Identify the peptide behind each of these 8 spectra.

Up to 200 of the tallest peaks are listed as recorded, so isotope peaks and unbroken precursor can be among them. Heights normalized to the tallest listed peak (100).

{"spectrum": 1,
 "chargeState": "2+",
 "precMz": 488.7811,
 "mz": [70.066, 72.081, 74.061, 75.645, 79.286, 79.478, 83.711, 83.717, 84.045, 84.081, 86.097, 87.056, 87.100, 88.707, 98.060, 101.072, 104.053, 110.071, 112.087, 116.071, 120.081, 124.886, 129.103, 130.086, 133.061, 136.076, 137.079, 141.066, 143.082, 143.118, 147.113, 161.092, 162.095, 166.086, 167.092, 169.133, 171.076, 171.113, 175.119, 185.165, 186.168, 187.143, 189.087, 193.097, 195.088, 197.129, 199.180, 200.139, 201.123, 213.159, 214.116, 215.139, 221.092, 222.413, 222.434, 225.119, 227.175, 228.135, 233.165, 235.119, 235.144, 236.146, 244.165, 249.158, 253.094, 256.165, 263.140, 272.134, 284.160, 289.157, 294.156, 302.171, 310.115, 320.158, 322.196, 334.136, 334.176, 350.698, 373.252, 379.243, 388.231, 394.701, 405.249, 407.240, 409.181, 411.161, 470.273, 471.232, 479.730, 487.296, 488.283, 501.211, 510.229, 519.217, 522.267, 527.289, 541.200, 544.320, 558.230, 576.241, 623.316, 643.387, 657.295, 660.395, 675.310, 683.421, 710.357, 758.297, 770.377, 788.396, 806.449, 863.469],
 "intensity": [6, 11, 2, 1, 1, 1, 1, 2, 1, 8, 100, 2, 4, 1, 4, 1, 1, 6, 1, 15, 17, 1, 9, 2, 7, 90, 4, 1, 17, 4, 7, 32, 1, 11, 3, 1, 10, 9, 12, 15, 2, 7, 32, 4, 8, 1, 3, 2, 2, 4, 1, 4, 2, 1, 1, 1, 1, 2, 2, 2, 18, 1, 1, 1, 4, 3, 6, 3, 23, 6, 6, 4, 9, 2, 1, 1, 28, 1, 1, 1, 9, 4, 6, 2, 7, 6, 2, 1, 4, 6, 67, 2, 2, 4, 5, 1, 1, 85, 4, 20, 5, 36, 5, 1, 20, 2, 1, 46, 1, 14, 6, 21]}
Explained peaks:
mz,ion
86.097,imm(L/I)
136.076,imm(Y)
544.320,y5
643.387,y6
334.176,b3
863.469,y8
235.144,int. YV-CO
175.119,y1
72.081,imm(V)
171.113,b2
388.231,y3
263.140,int. YV
289.157,y2
806.449,y7
193.097,int. GY-CO
143.118,a2
137.079,imm(Y) iso1
87.100,imm(L/I) iso1
256.165,int. VGV
272.134,y2-NH3
221.092,int. GY
320.158,int. GYV
87.056,imm(N)
470.273,y4-NH3
527.289,y5-NH3
214.116,int. VN
236.146,int. YV-CO iso1
112.087,imm(R-NH3)
322.196,y6 2+
What it could be:
- LGYVGVVNR (prob. 99%)
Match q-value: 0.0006

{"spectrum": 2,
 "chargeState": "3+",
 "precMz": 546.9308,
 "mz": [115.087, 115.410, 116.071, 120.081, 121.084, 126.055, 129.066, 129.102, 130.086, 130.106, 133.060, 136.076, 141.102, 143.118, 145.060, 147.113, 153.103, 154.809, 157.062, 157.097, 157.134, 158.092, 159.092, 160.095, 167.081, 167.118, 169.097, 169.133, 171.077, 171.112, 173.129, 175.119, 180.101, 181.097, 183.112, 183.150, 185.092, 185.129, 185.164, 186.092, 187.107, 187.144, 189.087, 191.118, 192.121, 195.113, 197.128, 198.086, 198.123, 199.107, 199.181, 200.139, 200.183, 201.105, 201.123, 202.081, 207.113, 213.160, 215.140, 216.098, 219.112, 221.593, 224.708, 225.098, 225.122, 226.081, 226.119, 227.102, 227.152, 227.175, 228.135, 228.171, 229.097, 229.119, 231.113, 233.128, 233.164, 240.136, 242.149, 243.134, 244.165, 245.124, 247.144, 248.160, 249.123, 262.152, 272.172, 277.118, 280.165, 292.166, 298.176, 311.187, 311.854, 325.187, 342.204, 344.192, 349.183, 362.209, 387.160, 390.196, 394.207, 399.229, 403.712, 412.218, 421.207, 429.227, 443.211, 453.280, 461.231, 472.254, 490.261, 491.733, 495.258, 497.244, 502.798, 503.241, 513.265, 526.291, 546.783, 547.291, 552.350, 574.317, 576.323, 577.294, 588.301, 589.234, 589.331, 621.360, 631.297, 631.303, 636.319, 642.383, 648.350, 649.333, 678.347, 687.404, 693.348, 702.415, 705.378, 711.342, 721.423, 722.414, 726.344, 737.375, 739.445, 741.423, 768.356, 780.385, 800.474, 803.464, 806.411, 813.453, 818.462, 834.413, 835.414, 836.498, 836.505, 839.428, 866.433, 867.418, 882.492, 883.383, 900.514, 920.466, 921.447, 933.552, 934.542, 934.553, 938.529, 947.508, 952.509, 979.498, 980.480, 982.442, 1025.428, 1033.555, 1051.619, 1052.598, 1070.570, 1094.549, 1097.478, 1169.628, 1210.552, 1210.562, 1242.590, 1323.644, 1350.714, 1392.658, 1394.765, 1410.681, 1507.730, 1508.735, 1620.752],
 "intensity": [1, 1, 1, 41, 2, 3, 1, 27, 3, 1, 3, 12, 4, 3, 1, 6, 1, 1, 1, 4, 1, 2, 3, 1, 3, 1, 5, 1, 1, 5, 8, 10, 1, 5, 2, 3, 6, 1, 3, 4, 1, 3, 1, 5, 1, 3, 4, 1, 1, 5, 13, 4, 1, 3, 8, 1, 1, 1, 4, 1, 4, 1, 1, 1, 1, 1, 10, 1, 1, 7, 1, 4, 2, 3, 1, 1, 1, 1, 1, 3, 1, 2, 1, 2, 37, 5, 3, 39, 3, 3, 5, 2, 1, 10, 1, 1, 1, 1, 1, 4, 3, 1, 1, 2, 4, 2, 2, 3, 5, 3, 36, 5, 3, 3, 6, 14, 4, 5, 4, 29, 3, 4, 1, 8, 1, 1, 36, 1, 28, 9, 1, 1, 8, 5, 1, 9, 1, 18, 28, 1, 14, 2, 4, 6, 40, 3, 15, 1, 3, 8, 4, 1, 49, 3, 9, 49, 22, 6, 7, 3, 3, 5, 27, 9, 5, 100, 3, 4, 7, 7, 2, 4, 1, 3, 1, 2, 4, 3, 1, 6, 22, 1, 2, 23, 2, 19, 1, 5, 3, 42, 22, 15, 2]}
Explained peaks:
mz,ion
1410.681,y12
631.297,y5
1210.562,y10
1097.478,y9
1507.730,y13
1323.644,y11
768.356,y6
1508.735,y13 iso1
175.119,y1
491.733,y8 2+
883.383,y7
1392.658,y12-H2O
201.105,a2
982.442,y8
229.097,b2
158.092,y1-NH3
What it could be:
- MPSLLDVDHPC[+57.0215]AQR (prob. 99%)
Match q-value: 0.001

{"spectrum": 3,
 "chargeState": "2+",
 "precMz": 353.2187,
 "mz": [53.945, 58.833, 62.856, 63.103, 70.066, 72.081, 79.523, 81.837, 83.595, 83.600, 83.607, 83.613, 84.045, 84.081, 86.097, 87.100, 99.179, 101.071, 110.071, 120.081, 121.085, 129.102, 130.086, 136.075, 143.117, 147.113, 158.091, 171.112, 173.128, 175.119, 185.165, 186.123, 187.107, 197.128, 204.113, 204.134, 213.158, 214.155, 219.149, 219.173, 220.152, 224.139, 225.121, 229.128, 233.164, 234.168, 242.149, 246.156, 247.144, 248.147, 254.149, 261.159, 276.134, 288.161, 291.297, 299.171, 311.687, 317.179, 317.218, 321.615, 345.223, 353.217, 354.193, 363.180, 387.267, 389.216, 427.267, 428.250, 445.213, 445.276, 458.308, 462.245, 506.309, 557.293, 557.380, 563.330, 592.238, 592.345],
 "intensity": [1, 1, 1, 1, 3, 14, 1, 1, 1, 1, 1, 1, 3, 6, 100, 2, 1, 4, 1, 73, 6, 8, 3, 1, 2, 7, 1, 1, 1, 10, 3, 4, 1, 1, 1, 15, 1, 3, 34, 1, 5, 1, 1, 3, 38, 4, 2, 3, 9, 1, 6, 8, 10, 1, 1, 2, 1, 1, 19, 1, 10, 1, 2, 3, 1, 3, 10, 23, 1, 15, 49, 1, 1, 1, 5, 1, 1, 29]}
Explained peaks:
mz,ion
86.097,imm(L/I)
120.081,imm(F)
233.164,int. FI-CO
592.345,y6
317.218,y3
204.134,y2
276.134,int. GAF
261.159,int. FI
129.102,y1-H2O
147.113,y1
84.081,imm(K-NH3)
121.085,imm(F) iso1
186.123,y2-H2O
234.168,int. FI-CO iso1
389.216,b4
130.086,y1-NH3
214.155,a3
242.149,b3
143.117,a2
87.100,imm(L/I) iso1
224.139,b3-H2O
353.217,prec 2+
171.112,b2
288.161,y6-NH3 2+
187.107,y2-NH3
What it could be:
- IGAFIGK (prob. 95%)
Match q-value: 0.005

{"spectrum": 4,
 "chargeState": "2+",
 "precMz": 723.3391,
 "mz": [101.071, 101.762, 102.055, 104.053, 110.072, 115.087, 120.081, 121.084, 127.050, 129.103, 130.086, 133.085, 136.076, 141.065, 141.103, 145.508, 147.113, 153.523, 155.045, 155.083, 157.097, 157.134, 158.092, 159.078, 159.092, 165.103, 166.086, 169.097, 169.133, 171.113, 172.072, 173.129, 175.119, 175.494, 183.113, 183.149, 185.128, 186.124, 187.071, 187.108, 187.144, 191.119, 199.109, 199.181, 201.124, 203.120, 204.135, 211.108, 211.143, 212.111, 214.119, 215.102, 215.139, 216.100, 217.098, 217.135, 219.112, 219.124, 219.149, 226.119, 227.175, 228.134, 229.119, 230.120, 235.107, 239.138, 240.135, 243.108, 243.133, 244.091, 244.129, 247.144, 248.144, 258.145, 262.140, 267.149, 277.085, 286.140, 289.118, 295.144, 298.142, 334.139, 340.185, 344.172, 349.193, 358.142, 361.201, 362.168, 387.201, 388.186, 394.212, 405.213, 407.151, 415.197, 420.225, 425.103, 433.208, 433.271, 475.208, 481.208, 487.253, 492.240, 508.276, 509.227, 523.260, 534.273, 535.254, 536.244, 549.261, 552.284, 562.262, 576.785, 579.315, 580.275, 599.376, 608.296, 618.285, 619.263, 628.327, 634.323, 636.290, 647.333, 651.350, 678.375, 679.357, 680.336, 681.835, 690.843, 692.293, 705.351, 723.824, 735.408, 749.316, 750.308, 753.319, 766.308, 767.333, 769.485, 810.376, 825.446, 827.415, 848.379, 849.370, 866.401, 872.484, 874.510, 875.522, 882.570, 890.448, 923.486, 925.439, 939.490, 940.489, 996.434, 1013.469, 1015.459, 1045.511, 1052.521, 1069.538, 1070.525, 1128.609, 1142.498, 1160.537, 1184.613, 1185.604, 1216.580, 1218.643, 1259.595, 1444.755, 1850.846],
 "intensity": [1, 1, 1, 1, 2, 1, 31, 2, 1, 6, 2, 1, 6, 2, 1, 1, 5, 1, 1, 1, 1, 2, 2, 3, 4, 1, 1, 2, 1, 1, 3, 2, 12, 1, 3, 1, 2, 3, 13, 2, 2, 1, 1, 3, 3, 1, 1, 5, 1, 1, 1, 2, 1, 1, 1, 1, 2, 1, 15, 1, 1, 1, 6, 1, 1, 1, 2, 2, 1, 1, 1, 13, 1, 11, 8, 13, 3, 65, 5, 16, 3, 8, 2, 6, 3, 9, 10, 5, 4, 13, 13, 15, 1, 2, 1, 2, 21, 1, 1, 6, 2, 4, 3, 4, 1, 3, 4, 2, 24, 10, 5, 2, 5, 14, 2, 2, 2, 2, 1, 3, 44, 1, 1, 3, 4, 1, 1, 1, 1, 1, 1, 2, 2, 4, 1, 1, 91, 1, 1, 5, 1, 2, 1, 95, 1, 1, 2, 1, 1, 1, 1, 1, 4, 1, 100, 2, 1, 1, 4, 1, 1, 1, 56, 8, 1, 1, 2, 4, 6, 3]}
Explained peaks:
mz,ion
1013.469,y8
866.401,y7
767.333,y6
286.140,b3
1160.537,y9
636.290,y5
120.081,imm(F)
549.261,y4
433.208,b4
295.144,int. FF
219.149,int. VF-CO
405.213,a4
580.275,b5
267.149,int. FF-CO
247.144,int. VF
187.071,b2
394.212,int. VFF
175.119,y1
258.145,a3
361.201,y2
552.284,a5
344.172,y2-NH3
562.262,b5-H2O
492.240,y3
750.308,y6-NH3
159.092,imm(W)
1259.595,y10
159.078,a2
749.316,y6-H2O
619.263,y5-NH3
415.197,b4-H2O
215.102,int. DV
158.092,y1-NH3
618.285,y5-H2O
187.108,int. DV-CO
121.084,imm(F) iso1
996.434,y8-NH3
849.370,y7-NH3
475.208,y3-NH3
104.053,imm(M)
What it could be:
- ADVFFVMSGMWR (prob. 99%)
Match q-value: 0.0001

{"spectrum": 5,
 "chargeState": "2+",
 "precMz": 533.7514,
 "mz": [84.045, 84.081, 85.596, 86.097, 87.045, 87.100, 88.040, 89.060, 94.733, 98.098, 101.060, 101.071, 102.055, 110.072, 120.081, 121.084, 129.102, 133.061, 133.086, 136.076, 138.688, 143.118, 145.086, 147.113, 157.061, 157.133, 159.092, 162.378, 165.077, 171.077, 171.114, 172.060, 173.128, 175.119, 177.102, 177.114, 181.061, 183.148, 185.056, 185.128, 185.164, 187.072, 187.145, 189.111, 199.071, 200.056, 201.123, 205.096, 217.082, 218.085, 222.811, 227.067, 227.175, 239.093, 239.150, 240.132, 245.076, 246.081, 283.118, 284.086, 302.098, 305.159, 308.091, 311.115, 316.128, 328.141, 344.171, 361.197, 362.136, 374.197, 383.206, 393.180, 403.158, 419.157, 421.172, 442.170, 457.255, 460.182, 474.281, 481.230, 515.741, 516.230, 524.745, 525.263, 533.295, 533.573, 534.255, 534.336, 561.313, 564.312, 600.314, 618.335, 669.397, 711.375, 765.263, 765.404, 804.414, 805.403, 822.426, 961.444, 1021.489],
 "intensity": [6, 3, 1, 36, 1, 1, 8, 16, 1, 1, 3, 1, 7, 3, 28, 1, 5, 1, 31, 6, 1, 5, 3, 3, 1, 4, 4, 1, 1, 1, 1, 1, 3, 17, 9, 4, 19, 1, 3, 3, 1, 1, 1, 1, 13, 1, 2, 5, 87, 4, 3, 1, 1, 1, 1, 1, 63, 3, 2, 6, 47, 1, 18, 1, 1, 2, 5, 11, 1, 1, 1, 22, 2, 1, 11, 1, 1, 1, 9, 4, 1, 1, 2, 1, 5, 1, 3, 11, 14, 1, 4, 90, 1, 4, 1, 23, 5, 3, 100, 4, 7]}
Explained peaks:
mz,ion
822.426,y7
618.335,y5
217.082,a2
245.076,b2
302.098,b3
86.097,imm(L/I)
120.081,imm(F)
765.404,y6
175.119,y1
561.313,y4
361.197,y2
177.102,int. GF-CO
474.281,y3
88.040,a1
102.055,imm(E)
284.086,b3-H2O
84.045,imm(E-H2O)
344.171,y2-NH3
205.096,int. GF
804.414,y7-H2O
159.092,imm(W)
218.085,a2 iso1
246.081,b2 iso1
173.128,int. SL-CO
805.403,y7-NH3
201.123,int. SL
524.745,prec-H2O 2+
87.100,imm(L/I) iso1
457.255,y3-NH3
383.206,y6 2+
227.067,b2-H2O
187.072,int. EG
121.084,imm(F) iso1
374.197,y6-H2O 2+
What it could be:
- DEGFGSLWR (prob. 99%)
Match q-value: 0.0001

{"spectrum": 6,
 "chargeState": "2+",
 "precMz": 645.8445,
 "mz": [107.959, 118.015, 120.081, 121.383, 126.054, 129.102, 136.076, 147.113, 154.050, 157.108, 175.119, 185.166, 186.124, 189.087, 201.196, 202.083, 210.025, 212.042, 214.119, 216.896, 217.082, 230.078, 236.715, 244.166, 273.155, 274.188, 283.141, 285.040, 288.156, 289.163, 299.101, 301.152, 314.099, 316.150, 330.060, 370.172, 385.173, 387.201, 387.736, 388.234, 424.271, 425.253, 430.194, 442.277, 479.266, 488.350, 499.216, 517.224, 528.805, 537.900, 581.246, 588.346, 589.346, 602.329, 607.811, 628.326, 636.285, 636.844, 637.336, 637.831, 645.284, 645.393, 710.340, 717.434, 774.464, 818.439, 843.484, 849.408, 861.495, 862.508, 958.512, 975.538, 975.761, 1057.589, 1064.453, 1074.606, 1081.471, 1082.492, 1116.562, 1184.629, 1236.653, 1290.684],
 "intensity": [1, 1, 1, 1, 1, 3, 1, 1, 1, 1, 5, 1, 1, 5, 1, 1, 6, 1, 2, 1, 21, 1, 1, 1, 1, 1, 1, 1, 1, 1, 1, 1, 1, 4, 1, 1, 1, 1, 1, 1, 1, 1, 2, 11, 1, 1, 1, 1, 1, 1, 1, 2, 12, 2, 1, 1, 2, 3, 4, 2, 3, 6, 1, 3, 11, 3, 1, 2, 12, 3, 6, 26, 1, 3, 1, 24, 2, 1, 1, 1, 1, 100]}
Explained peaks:
mz,ion
1290.684,prec
975.538,y9
1074.606,y10
217.082,b2
589.346,y5
861.495,y8
442.277,y4
774.464,y7
958.512,y9-NH3
189.087,a2
175.119,y1
316.150,b3
637.336,prec-NH3 2+
636.844,prec-H2O 2+
1057.589,y10-NH3
717.434,y6
214.119,int. VN
849.408,b8
602.329,y11 2+
430.194,b4
186.124,int. GK
202.083,int. NS
517.224,b5
301.152,int. VNS
479.266,y9-H2O 2+
528.805,y10-H2O 2+
387.201,int. NSGK
283.141,int. VNS-H2O
1116.562,b11
843.484,y8-H2O
387.736,y7 2+
274.188,y2
288.156,a3
499.216,b5-H2O
425.253,y4-NH3
273.155,int. SGK
157.108,y1-H2O
120.081,imm(F)
What it could be:
- SEVNSGKFPAVR (prob. 99%)
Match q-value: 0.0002
From protein: Sucrose-phosphate synthase 1 (SPS1, Q94BT0)

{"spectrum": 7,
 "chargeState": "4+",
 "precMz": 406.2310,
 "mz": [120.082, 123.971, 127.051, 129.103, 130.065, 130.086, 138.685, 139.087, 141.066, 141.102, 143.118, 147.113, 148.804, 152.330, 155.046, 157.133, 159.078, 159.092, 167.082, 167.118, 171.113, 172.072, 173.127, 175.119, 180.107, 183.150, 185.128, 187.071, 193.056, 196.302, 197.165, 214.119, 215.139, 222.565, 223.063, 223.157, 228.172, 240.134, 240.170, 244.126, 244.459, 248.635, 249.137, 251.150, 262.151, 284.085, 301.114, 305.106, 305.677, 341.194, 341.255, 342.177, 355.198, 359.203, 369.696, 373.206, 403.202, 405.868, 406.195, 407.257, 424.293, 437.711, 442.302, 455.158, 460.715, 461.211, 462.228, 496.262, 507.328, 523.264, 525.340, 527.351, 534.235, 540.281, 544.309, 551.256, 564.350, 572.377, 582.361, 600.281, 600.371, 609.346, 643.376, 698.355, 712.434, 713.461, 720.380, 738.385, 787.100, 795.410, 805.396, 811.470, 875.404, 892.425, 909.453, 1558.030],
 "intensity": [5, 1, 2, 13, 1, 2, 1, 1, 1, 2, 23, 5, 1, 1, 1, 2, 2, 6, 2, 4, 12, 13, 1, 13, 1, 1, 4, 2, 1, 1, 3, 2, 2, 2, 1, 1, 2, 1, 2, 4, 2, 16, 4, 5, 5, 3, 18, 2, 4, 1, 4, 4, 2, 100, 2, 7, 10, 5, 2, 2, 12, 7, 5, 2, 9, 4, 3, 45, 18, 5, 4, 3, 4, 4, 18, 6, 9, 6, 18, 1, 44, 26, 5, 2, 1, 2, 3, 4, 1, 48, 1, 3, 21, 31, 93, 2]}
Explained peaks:
mz,ion
359.203,y3
909.453,y8
795.410,y7
496.262,y4
600.371,b6
892.425,y8-NH3
609.346,y5
143.118,int. GI-CO
301.114,int. NGE
582.361,b6-H2O
248.635,y4 2+
172.072,int. NG
175.119,y1
171.113,int. GI
424.293,b4-H2O
373.206,int. LTTG
572.377,a6
262.151,y2
442.302,b4
251.150,int. LH
342.177,y3-NH3
738.385,y6
540.281,y10 2+
249.137,y4 2+ iso1
341.255,b3
525.340,b5-H2O
720.380,y6-H2O
159.078,int. TG
369.696,y6 2+
215.139,int. LT
187.071,int. GE
713.461,b7
228.172,b2
223.157,int. LH-CO
141.066,int. TG-H2O
341.194,y3-H2O
180.107,y3 2+
What it could be:
- KVLTTGINGELHPSR (prob. 99%)
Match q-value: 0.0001

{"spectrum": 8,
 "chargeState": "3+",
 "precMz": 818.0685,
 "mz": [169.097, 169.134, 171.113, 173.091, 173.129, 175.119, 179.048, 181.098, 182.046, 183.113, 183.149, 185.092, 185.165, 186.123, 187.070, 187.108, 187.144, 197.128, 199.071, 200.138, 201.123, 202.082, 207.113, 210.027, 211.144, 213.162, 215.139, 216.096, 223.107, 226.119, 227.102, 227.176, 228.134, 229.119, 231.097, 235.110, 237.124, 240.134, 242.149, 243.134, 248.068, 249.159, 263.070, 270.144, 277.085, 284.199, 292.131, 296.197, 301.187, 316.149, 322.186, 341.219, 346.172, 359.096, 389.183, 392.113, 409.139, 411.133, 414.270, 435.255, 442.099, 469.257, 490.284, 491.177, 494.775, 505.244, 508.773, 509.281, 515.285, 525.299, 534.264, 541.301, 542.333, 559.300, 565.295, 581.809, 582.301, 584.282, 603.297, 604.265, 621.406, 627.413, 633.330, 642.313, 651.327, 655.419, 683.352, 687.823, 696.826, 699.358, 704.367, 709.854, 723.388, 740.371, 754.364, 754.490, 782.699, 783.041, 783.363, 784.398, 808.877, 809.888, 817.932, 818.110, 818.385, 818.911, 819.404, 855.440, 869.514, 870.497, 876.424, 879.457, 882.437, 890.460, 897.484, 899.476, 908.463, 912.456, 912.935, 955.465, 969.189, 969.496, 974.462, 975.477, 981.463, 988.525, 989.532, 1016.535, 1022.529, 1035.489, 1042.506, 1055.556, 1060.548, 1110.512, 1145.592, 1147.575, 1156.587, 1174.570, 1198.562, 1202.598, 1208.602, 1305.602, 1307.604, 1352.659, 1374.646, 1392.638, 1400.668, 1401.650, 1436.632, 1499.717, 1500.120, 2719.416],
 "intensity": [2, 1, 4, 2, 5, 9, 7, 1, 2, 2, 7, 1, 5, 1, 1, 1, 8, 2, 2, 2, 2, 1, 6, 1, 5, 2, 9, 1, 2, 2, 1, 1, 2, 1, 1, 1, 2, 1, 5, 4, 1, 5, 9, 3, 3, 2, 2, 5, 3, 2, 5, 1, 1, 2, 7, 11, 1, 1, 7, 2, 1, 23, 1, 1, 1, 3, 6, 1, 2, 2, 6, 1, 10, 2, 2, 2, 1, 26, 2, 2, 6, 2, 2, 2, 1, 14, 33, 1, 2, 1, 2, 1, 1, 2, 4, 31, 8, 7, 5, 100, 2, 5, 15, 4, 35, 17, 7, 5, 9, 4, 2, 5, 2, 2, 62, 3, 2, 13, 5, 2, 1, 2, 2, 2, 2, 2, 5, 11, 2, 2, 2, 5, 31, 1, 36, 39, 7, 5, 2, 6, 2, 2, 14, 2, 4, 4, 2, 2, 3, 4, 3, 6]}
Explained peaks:
mz,ion
784.398,y6
897.484,y7
1147.575,y9
1145.592,b10
683.352,y5
1060.548,y8
754.490,b7
584.282,y4
469.257,y3
1307.604,y10
655.419,b6
1016.535,b9
392.113,int. DM[+15.9949]E
542.333,b5
175.119,y1
263.070,int. DM[+15.9949]
869.514,b8
215.139,int. TL
187.144,int. TL-CO
414.270,b4
508.773,b9 2+
322.186,y2
173.129,int. TV-CO
242.149,int. LQ
879.457,y7-H2O
1392.638,b12
1374.646,b12-H2O
1436.632,y11
301.187,b3
277.085,int. M[+15.9949]E
200.138,b2
201.123,int. TV
435.255,b8 2+
565.295,y9-H2O 2+
1305.602,b11
696.826,b12 2+
197.128,int. TL-H2O
183.113,b2-NH3
525.299,b5-NH3
876.424,b15-H2O 2+
316.149,int. TVD
173.091,int. AT
341.219,int. QLV
687.823,b12-H2O 2+
491.177,int. VDM[+15.9949]E
411.133,int. C[+57.0215]SY
248.068,int. C[+57.0215]S
What it could be:
- KATLQLVDM[+15.9949]EC[+57.0215]SYLTVDFFR (prob. 99%)
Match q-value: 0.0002

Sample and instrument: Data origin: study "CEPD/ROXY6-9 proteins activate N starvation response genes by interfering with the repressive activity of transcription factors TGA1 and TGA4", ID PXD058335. The material is from Arabidopsis thaliana. Cleavage enzyme: trypsin. The measurements were made on Q Exactive HF. Fragments with a clear isotope pattern were recalculated as singly charged ions.